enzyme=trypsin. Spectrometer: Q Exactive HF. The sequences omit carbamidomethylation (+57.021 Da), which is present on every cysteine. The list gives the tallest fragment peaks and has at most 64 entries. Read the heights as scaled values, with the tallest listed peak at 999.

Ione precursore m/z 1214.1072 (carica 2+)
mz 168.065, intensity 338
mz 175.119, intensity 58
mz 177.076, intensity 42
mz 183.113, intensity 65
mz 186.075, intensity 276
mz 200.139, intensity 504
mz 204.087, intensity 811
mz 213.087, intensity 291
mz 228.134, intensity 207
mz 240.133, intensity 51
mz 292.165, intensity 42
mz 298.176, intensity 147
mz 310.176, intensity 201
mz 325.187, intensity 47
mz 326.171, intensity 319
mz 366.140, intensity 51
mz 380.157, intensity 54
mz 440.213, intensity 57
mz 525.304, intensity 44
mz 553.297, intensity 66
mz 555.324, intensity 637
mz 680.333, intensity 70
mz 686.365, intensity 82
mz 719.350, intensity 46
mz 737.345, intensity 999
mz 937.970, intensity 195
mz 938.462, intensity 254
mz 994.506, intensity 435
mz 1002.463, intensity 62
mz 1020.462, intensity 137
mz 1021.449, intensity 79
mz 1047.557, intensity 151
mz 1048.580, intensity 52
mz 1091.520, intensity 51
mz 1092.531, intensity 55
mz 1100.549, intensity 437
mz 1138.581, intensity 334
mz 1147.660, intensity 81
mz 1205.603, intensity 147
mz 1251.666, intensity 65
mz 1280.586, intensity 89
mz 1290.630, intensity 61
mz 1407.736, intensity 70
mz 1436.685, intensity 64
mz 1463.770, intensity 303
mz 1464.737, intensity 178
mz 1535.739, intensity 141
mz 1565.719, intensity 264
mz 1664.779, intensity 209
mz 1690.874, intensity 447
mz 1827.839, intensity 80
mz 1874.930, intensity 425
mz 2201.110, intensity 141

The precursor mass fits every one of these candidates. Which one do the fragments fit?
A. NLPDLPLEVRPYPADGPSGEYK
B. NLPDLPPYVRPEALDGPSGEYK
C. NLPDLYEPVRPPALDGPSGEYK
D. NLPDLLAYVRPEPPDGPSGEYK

(A)
b and y ions with a match: 18 for A, 12 for B, 12 for C and 12 for D.

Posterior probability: 0.90
Fragment matches: 310.176 is y2 +YK, 680.333 is y6, 737.345 is y7 +G, 1020.462 is y10 +PAD, 1280.586 is y12 +PY, 1436.685 is y13 +R, 1535.739 is y14 +V, 1664.779 is y15 +E, 1874.930 is y17 +PL, 937.970 is y17(2+), 994.506 is y18(2+) +L, 1100.549 is y20(2+) +PD, 228.134 is b2 +NL, 325.187 is b3 +P, 440.213 is b4 +D, 553.297 is b5 +L, 1147.660 is b10, 1690.874 is b15, 292.165 is y2-H2O, 1002.463 is y10-H2O, 200.139 is a2, 525.304 is a5, 1205.603 is precursor-NH3(2+), 213.087 is PD internal, 326.171 is LPD internal